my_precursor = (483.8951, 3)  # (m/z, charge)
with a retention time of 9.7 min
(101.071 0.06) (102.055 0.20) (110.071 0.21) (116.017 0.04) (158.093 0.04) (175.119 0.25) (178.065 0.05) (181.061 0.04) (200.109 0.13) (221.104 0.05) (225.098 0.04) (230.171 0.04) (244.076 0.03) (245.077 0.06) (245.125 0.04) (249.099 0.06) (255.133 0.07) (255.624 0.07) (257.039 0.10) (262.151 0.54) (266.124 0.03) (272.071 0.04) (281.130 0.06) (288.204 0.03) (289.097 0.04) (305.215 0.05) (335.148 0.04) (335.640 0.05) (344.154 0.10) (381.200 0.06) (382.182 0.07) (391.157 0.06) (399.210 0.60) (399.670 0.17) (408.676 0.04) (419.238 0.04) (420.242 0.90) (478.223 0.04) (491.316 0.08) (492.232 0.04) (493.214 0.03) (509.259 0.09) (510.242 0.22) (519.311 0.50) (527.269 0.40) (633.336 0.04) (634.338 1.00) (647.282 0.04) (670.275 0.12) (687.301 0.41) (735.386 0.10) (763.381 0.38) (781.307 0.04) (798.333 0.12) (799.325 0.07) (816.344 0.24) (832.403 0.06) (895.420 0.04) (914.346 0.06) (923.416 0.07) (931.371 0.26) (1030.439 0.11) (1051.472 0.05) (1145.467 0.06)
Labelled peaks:
* 175.119 = y1
* 262.151 = y2
* 399.210 = y3
* 200.109 = y3^2
* 527.269 = y4
* 687.301 = y5
* 344.154 = y5^2
* 816.344 = y6
* 408.676 = y6^2
* 931.371 = y7
* 1030.439 = y8
* 420.242 = b1
* 519.311 = b2
* 634.338 = b3
* 763.381 = b4
* 923.416 = b5
* 1051.472 = b6
* 158.093 = y1-NH3
* 245.125 = y2-NH3
* 381.200 = y3-H2O
* 382.182 = y3-NH3
* 509.259 = y4-H2O
* 510.242 = y4-NH3
* 255.133 = y4-H2O^2
* 255.624 = y4-NH3^2
* 670.275 = y5-NH3
* 335.148 = y5-H2O^2
* 335.640 = y5-NH3^2
* 798.333 = y6-H2O
* 399.670 = y6-H2O^2
* 914.346 = y7-NH3
* 491.316 = a2
* 735.386 = a4
* 895.420 = a5
* 478.223 = prec-NH3^3
* 225.098 = HS internal
* 245.077 = DE internal
* 266.124 = QH internal
* 289.097 = C[+57.0215]Q internal
* 101.071 = imm Q
* 102.055 = imm E
* 110.071 = imm H
* 305.215 = intact tag
Best candidate: [+304.2071]-DVDEC[+57.0215]QHSR (0.99)
Theoretical neutral mass: 1448.6639 Da
Error: -0.3 ppm
Share of listed intensity explained: 89%
Cleavages seen: 8 of 8
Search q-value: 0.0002

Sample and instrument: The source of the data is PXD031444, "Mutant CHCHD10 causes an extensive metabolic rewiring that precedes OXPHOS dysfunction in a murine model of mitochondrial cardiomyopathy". The sample analysed here came from Mus musculus. Conditions of this sample: material: heart. The protease used was trypsin. Acquisition details: instrument Orbitrap Fusion Lumos, fragmentation HCD.